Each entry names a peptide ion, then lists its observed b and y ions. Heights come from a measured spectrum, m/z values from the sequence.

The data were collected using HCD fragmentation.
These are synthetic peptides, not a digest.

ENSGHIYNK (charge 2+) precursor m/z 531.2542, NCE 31
  915.396,25 b8+
  818.416,75 y7+
  801.353,24 b7+
  674.362,37 y5+
  638.289,29 b6+
  537.303,72 y4+
  525.205,30 b5+
  466.733,28 y8++
  424.219,82 y3+
  409.711,25 y7++
  261.156,100 y2+
  147.113,77 y1+

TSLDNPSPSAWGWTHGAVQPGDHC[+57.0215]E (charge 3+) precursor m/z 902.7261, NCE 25
  1259.546,3 y23++
  1203.004,17 y22++
  1145.490,16 y21++
  1088.469,100 y20++
  1069.437,2 y10+
  1039.942,16 y19++
  996.426,46 y18++
  941.378,3 y8+
  904.384,3 y16++
  868.865,7 y15++
  775.826,6 y14++
  715.326,2 b7+
  714.251,15 y6+
  628.294,2 b6+
  531.241,16 b5+
  417.198,13 b4+
  189.087,7 b2+

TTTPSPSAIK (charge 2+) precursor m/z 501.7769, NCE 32
  800.451,37 y8+
  699.404,100 y7+
  602.351,19 y6+
  515.319,31 y5+
  400.729,22 y8++
  350.205,34 y7++
  203.103,24 b2+
  147.113,66 y1+

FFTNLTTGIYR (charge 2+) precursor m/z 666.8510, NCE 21
  1185.626,4 y10+
  1158.583,2 b10+
  1038.558,85 y9+
  995.520,5 b9+
  937.510,34 y8+
  882.436,1 b8+
  825.414,4 b7+
  823.467,23 y7+
  724.366,7 b6+
  710.383,100 y6+
  623.319,31 b5+
  609.336,34 y5+
  593.317,12 y10++
  519.783,29 y9++
  510.235,8 b4+
  508.288,22 y4+
  469.259,1 y8++
  451.266,4 y3+
  396.192,18 b3+
  338.182,20 y2+
  295.144,50 b2+
  175.119,6 y1+

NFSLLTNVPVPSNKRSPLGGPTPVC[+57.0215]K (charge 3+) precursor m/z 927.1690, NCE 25
  1694.901,1 y16+
  1317.197,1 b25++
  1268.678,1 y12+
  1259.694,15 y24++
  1237.182,2 b24++
  1216.178,8 y23++
  1159.636,28 y22++
  1139.121,2 b22++
  1112.577,1 y11+
  1103.094,45 y21++
  1085.599,2 b10+
  1052.570,22 y20++
  1025.545,2 y10+
  995.549,15 y19++
  986.531,1 b9+
  946.015,100 y18++
  897.488,3 y17++
  889.478,23 b8+
  877.981,1 b16++
  847.954,26 y16++
  834.465,3 b15++
  815.408,2 y8+
  799.428,1 y15++
  790.409,3 b7+
  758.387,2 y7+
  755.912,1 y14++
  701.365,1 y6+
  698.890,1 y13++
  676.366,5 b6+
  634.843,1 y12++
  575.319,11 b5+
  513.276,1 y10++
  503.265,7 y4+
  462.235,11 b4+
  349.151,12 b3+
  307.143,7 y2+
  262.119,31 b2+
  147.113,2 y1+

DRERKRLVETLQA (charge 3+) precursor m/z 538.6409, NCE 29
  762.934,21 b12++
  698.905,100 b11++
  642.363,15 b10++
  607.372,2 y10++
  591.839,8 b9++
  343.191,2 b5++
  279.143,2 b4++
  218.114,23 y2+

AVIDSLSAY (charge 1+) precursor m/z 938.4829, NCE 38
  599.340,1 b6+
  486.256,21 b5+
  453.234,3 y4+
  399.224,20 b4+
  340.150,7 y3+
  284.197,31 b3+
  253.118,18 y2+
  182.081,28 y1+
  171.113,100 b2+